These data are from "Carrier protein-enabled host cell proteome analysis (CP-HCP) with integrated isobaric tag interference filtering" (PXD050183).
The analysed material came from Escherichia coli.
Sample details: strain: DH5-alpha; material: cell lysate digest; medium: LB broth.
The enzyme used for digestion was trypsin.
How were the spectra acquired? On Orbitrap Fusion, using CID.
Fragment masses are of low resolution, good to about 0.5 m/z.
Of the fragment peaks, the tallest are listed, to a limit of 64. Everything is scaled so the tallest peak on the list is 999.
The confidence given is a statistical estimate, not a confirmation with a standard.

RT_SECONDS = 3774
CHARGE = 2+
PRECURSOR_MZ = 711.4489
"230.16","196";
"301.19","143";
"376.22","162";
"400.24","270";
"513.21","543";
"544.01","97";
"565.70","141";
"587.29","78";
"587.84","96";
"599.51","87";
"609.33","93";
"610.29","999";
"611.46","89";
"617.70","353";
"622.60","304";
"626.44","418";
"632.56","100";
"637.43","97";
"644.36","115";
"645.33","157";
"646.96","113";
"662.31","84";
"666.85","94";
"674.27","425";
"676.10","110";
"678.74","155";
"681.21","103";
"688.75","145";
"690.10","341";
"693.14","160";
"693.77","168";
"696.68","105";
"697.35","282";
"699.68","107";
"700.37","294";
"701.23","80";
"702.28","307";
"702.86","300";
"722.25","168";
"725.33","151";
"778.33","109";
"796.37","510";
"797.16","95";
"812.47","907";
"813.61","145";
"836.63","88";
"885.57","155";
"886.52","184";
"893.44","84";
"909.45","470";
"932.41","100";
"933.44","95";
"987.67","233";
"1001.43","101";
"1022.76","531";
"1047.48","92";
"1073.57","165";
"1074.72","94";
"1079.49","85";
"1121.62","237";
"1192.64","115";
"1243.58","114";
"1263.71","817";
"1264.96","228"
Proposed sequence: [TMT6plex]-AVLLADSFK[TMT6plex] [0.99]
Chemical formula: C61[13C]8H114N12[15N]2O17
Precursor mass error: +9.6 ppm
Share of listed intensity explained: 45%
Bond coverage: 7 of 8
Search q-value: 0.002
Protein: Phosphoheptose isomerase (gmhA, P63225)
Protein positions: 34-42
Precursor neutral mass: 1420.883 Da
Residues whose order the peaks leave open: S7-F8
Peak labels:
- 301.19: b1
- 376.22: y1
- 400.24: b2
- 513.21: b3
- 610.29: y3
- 611.46: y3 13C
- 626.44: b4
- 697.35: b5
- 702.28: prec-H2O(2+)
- 725.33: y4
- 778.33: y5-H2O
- 796.37: y5
- 812.47: b6
- 813.61: b6 13C
- 909.45: y6
- 1022.76: y7
- 1121.62: y8